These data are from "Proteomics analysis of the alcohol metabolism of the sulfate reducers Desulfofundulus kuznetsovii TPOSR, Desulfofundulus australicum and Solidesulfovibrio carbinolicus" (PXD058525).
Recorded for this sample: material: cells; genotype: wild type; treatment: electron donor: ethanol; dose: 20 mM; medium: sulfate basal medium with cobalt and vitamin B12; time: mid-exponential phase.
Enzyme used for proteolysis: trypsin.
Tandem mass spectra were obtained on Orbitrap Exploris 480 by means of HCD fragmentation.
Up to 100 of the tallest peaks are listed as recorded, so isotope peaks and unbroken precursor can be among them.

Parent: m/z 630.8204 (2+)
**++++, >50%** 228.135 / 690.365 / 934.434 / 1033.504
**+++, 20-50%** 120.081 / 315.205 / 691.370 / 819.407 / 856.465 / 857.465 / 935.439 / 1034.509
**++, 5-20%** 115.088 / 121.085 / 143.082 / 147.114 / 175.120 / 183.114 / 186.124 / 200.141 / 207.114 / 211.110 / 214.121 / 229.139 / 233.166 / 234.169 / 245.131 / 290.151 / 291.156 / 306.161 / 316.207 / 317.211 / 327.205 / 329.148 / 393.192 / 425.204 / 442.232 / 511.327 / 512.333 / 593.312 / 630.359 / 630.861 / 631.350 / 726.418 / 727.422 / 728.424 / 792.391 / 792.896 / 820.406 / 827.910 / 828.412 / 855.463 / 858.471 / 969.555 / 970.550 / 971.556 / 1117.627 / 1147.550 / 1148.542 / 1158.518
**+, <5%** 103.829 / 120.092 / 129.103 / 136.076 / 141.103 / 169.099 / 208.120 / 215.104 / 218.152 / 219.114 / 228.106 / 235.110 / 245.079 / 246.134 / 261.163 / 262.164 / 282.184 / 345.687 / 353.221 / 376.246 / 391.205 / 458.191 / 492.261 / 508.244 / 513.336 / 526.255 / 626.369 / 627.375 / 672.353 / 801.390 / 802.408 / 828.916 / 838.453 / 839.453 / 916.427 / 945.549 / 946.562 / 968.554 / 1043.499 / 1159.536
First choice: INVDEPTVSMR (firm)
Modified residues: none
Formula: C52H89N15O19S
Theoretical neutral mass: 1259.6180 Da
Error: +6.5 ppm
Explained intensity: 52%
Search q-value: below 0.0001
Protein: Large ribosomal subunit assembly factor BipA (typA, A0A4P6HLH3)
Measured neutral mass: 1259.626 Da
Residues the ladder does not order: none
Peaks accounted for: y1 175.120; y2 306.161; y3 393.192; y4 492.261; y5 593.312; y6 690.365; y6++ 345.687; y7 819.407; y8 934.434; y9 1033.504; y10 1147.550; b2 228.135; b3 327.205; b4 442.232; y6-H2O 672.353; y7-H2O 801.390; y8-H2O 916.427; b2-NH3 211.110; b4-NH3 425.204; a2 200.141; int NV-CO 186.124; int NV 214.121; int VD 215.104; int DE 245.079; int NVD 329.148; int NVDE 458.191; b2 13C 229.139; y6 13C 691.370; y7 13C 820.406; y8 13C 935.439; y9 13C 1034.509
Further peaks fit a co-eluting peptide: AAFIETNPVPAK (2+, m/z 629.35): b2 143.082; y1 147.114; y2 218.152; b3 290.151; y3 315.205; y5 511.327; y7 726.418; y8 855.463